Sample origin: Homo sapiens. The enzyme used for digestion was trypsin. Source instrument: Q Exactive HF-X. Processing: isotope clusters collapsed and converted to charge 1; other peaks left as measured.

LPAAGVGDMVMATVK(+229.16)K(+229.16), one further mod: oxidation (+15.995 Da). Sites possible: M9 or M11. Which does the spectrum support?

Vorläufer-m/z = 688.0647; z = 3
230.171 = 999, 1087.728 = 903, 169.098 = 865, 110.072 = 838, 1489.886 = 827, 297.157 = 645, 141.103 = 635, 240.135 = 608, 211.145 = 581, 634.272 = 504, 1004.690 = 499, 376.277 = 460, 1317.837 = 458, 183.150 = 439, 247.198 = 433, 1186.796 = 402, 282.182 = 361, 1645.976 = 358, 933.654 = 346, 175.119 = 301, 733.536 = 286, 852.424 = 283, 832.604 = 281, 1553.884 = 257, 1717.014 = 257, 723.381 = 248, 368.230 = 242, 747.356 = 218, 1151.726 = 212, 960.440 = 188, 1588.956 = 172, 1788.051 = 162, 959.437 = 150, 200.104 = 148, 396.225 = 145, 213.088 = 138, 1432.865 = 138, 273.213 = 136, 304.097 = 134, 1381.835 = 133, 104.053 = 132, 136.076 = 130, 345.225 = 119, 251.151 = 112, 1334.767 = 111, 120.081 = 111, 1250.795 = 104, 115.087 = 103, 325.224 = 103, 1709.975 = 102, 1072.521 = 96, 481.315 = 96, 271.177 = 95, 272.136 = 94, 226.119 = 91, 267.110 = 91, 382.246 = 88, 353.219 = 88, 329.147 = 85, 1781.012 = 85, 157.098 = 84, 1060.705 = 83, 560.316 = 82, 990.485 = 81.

The site is M11: LPAAGVGDMVM(+15.99)ATVK(+229.16)K(+229.16). When tested against y6 at 1151.726 and y7 at 1250.795, the placement at M11 holds and the placement at M9 does not.

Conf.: 0.99
Fragment ions: 104.053 M immonium, 183.150 a2, 200.104 int. AAG, 211.145 b2, 230.171 intact tag, 240.135 int. PAA, 282.182 b3, 297.157 int. PAAG, 304.097 int. GDM, 325.224 a4, 329.147 int. GVGD, 353.219 b4, 376.277 y1, 396.225 int. PAAGV, 733.536 y2, 832.604 y3, 933.654 y4, 1004.690 y5, 1087.728 y6-CH4SO, 1151.726 y6, 1186.796 y7-CH4SO, 1250.795 y7, 1317.837 y8-CH4SO, 1381.835 y8, 1432.865 y9-CH4SO, 1489.886 y10-CH4SO, 1553.884 y10, 1588.956 y11-CH4SO, 1645.976 y12-CH4SO, 1709.975 y12, 1717.014 y13-CH4SO, 1781.012 y13, 1788.051 y14-CH4SO